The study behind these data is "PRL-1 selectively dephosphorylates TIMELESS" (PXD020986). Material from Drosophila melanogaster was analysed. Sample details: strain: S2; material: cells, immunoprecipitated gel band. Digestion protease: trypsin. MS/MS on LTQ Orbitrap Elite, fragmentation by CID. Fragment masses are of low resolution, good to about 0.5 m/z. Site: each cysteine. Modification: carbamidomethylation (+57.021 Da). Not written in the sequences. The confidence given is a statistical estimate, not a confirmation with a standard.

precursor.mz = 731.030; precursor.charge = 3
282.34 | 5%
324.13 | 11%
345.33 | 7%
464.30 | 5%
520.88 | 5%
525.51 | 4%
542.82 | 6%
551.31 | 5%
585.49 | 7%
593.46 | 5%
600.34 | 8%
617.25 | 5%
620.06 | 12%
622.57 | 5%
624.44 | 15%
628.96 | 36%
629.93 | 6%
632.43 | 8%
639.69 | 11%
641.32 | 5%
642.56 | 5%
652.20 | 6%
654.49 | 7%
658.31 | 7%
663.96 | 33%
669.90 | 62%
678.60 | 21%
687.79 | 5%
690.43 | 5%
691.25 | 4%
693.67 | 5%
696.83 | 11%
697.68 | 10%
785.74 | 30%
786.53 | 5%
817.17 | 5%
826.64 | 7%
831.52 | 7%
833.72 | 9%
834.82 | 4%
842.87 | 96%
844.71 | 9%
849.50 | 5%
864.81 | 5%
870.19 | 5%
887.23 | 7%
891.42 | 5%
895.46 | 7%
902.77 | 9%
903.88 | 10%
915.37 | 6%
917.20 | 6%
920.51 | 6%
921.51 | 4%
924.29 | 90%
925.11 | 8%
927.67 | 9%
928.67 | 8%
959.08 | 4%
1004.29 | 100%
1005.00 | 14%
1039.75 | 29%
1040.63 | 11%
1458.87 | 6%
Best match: LACYNLTVSELTGDHQLTR
Est. probability: 99%
Other possibilities: n/a
Theoretical neutral mass: 2190.0739 Da
Backbone bonds with an ion: 11 of 18
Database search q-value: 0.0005
Species: Drosophila melanogaster
Observed mass: 2190.068 Da
Fragment assignments:
282.34 | 5% n/a
324.13 | 11% n/a
345.33 | 7% b3
464.30 | 5% y8^2+
520.88 | 5% y9^2+
525.51 | 4% n/a
542.82 | 6% n/a
551.31 | 5% n/a
585.49 | 7% y10^2+
593.46 | 5% n/a
600.34 | 8% n/a
617.25 | 5% n/a
620.06 | 12% y11-H2O^2+
622.57 | 5% n/a
624.44 | 15% n/a
628.96 | 36% y11^2+
629.93 | 6% n/a
632.43 | 8% n/a
639.69 | 11% n/a
641.32 | 5% n/a
642.56 | 5% n/a
652.20 | 6% n/a
654.49 | 7% y5
658.31 | 7% n/a
663.96 | 33% n/a
669.90 | 62% y17^3+
678.60 | 21% y12^2+
687.79 | 5% n/a
690.43 | 5% n/a
691.25 | 4% n/a
693.67 | 5% n/a
696.83 | 11% n/a
697.68 | 10% n/a
785.74 | 30% y14^2+
786.53 | 5% n/a
817.17 | 5% n/a
826.64 | 7% n/a
831.52 | 7% n/a
833.72 | 9% y15-H2O^2+
834.82 | 4% n/a
842.87 | 96% y15^2+
844.71 | 9% n/a
849.50 | 5% n/a
864.81 | 5% n/a
870.19 | 5% n/a
887.23 | 7% n/a
891.42 | 5% n/a
895.46 | 7% n/a
902.77 | 9% n/a
903.88 | 10% n/a
915.37 | 6% n/a
917.20 | 6% n/a
920.51 | 6% n/a
921.51 | 4% n/a
924.29 | 90% y16^2+
925.11 | 8% n/a
927.67 | 9% y8
928.67 | 8% n/a
959.08 | 4% n/a
1004.29 | 100% y17^2+
1005.00 | 14% n/a
1039.75 | 29% y18^2+
1040.63 | 11% n/a
1458.87 | 6% n/a